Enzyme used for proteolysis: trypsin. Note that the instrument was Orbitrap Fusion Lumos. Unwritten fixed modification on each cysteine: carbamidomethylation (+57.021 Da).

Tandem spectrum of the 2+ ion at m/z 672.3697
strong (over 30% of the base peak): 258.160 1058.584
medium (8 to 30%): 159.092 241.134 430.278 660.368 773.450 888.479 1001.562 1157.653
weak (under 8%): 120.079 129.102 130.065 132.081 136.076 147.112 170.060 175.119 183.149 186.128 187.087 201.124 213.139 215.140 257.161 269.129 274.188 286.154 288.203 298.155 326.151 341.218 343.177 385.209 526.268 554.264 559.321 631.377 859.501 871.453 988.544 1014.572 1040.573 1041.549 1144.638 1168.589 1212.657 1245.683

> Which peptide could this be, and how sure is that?
WVGLDLTEGVVR
Chance of being right: 99%
Also possible: nothing close

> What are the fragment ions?
159.092 (imm. W), 175.119 (y(1)), 215.140 (int(LT)), 257.161 (y(2)-NH3), 258.160 (a(2)), 274.188 (y(2)), 286.154 (b(2)), 343.177 (b(3)), 385.209 (int(VGLD)), 430.278 (y(4)), 559.321 (y(5)), 660.368 (y(6)), 773.450 (y(7)), 871.453 (y(8)-NH3), 888.479 (y(8)), 1001.562 (y(9)), 1040.573 (y(10)-H2O), 1041.549 (y(10)-NH3), 1058.584 (y(10)), 1157.653 (y(11))

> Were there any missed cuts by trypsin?
Missed sites: 0.

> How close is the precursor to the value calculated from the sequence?
Error +0.3 ppm vs. calculated m/z 672.3695.

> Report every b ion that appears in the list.
b2 and b3.

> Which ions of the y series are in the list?
y1, y2, y4, y5, y6, y7, y8, y9, y10 and y11.